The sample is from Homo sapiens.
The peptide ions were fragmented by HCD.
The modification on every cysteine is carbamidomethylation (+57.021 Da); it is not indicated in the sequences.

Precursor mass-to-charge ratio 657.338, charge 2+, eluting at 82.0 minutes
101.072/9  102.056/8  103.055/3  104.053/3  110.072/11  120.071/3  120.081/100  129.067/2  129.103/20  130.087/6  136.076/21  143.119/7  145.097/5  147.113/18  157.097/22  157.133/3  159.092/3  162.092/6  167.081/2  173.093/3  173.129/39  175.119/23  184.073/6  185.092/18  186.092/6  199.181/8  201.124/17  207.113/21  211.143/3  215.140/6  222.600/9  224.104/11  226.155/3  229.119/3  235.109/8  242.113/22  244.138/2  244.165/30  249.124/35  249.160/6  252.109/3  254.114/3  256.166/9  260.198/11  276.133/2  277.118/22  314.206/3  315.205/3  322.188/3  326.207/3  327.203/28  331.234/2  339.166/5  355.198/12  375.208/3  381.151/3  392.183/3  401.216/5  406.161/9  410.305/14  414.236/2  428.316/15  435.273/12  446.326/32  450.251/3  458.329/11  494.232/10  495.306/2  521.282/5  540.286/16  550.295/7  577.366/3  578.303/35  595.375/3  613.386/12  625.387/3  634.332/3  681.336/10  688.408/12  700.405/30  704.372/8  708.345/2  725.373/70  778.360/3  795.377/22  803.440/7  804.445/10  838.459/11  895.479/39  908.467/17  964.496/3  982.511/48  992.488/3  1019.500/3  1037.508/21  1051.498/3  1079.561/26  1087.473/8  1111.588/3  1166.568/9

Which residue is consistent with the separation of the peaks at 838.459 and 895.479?
It works out to 57.020, which fits glycine (G) (residue mass 57.021).

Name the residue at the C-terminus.
Arginine (R).

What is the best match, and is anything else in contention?
1. FSPSGIFGAFQR (98%)

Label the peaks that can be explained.
- 101.072: imm(Q)
- 120.081: imm(F)
- 175.119: y(1)
- 207.113: a(2)
- 224.104: PSG-18 internal
- 235.109: b(2)
- 242.113: PSG internal
- 276.133: FGA internal
- 355.198: PSGI internal
- 450.251: y(3)
- 521.282: y(4)
- 540.286: y(10)^2
- 578.303: y(5)
- 708.345: y(6)-17
- 725.373: y(6)
- 838.459: y(7)
- 895.479: y(8)
- 964.496: y(9)-18
- 982.511: y(9)
- 1079.561: y(10)

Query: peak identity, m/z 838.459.
Ion: y(7). m/z: 838.459. Corresponds to the last 7 residues (IFGAFQR), charge 1+.

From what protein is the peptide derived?
ATP synthase F(0) complex subunit f, mitochondrial (ATP5MF, P56134), residues 35 to 46.

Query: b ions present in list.
b2.